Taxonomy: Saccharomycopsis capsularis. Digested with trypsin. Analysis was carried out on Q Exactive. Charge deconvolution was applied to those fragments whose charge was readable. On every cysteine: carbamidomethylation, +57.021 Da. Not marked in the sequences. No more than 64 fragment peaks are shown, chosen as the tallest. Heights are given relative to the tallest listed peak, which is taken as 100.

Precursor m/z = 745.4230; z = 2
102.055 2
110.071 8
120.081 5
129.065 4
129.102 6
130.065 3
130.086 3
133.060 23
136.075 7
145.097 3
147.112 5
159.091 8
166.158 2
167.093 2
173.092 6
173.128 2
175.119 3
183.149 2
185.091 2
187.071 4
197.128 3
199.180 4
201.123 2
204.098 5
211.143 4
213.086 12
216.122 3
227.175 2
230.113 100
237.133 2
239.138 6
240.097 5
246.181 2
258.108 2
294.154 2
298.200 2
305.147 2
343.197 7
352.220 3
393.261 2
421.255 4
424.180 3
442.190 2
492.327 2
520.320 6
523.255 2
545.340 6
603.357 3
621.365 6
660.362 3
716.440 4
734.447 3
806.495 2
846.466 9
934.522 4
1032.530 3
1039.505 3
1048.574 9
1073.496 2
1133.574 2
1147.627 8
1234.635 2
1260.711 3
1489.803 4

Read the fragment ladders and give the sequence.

With m/z 745.4230 and charge 2+, the precursor has a neutral mass of 1488.831 Da.

y ions in order from the C-terminus, measured from water plus a proton (19.018):
y1 133.060: +114.042 = N
y2 230.113: +97.053 = P
y3 343.197: +113.084 = L/I
Beyond the last y ion, up to the whole peptide (MH+): 1146.64 = a gap that this step does not resolve

b ions, from the N-terminus, starting at a proton (1.007):
b2 227.175: +226.168 = perhaps L/I + L/I
b4 421.255: +194.080 = perhaps G + H (order unknown)
b5 520.320: +99.065 = V
b6 621.365: +101.045 = T
b7 734.447: +113.082 = L/I
b9 934.522: +200.075 = perhaps A + E (order unknown)
b(n) 1048.574: +114.052 = perhaps N, or G + G
b(n) 1147.627: +99.053 = V
b(n) 1260.711: +113.084 = L/I
End of the b ladder to MH+ - H2O: 211.12 = a gap that this step does not resolve

These steps get as far as <gap 226.168><gap 194.080>VTL<gap 200.075><gap 114.052>VLPN, leaving the gaps open. Read L as L or I.

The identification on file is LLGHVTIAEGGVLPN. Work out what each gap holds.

LL weighs 226.168, for the gap of 226.168.
GH weighs 194.080, for the gap of 194.080.
AE weighs 200.080, for the gap of 200.075.
GG weighs 114.043, for the gap of 114.052.
Its calculated mass is 1488.830 Da, and the precursor gives 1488.831.

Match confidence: very high, 99%
Interpreted peaks: y1 (133.06), y2 (230.11), y3 (343.20), b2 (227.18), b4 (421.26), b5 (520.32), b6 (621.37), b7 (734.45), b9 (934.52), b11 (1048.57), b12 (1147.63), b13 (1260.71), y2-NH3 (213.09), b6-H2O (603.36), b7-H2O (716.44), a2 (199.18), a4 (393.26), a5 (492.33), internal VT-CO (173.13), internal LP-CO (183.15), internal EG (187.07), internal VT (201.12), internal LP (211.14), internal HV (237.13), internal AEG-H2O (240.10), internal AEG (258.11), internal GHV (294.15), E immonium (102.06), H immonium (110.07)